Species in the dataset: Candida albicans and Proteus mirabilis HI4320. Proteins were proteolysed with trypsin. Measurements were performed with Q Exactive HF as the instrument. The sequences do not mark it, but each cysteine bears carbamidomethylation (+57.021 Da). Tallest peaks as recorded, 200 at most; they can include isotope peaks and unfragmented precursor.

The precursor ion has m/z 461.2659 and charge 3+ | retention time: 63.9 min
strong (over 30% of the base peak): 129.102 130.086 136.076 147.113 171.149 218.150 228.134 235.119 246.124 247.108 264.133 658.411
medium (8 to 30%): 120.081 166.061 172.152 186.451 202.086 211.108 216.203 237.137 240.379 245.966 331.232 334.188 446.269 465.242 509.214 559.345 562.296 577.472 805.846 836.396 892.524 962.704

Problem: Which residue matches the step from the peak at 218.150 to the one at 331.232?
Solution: Observed difference: 113.082. Matching residue: leucine or isoleucine (L/I). Residue mass: 113.084.

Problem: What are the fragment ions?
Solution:
147.113 y1
218.150 y2
331.232 y3
559.345 y5
658.411 y6
892.524 y8
129.102 y1-H2O
130.086 y1-NH3
171.149 a2
228.134 VQ internal
235.119 PH internal
237.137 HV internal
334.188 PHV internal
465.242 HVID internal
562.296 PHVID internal
136.076 immonium Y
172.152 a2 M+1

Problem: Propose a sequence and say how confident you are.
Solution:
* VVQYPHVIDIAK [95%]

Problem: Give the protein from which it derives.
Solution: Tripeptide aminopeptidase (I3679_009910, A0ABD5LWR0, Proteus mirabilis), residues 33 to 44.